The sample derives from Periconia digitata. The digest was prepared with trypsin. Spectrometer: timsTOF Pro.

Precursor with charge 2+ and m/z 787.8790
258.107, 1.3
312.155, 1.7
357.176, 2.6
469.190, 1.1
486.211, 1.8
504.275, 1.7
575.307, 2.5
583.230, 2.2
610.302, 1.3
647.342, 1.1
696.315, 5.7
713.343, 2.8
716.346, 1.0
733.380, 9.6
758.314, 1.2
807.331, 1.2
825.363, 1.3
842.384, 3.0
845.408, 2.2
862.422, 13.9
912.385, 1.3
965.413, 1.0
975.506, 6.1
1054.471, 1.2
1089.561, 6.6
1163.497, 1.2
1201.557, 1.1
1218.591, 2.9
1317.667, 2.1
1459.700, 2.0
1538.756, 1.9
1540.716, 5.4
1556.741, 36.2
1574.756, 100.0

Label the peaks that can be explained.
258.107: b2
357.176: b3
469.190: b4-NH3
504.275: y4
575.307: y5
583.230: b5-NH3
696.315: b6-NH3
713.343: b6
733.380: y7
825.363: b7-NH3
842.384: b7
862.422: y8
912.385: b8-NH3
975.506: y9
1054.471: b10-NH3
1201.557: y11-NH3
1218.591: y11
1317.667: y12
1574.756: precursor

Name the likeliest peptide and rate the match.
{"QEVENLESAAQQTK": "99%"}

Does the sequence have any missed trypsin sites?
None were missed.

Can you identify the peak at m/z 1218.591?
You are looking at y11 at m/z 1218.591, which corresponds to the last 11 residues (ENLESAAQQTK), charge 1+.

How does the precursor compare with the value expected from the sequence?
Theory gives m/z 787.8865; the error is then -9.5 ppm.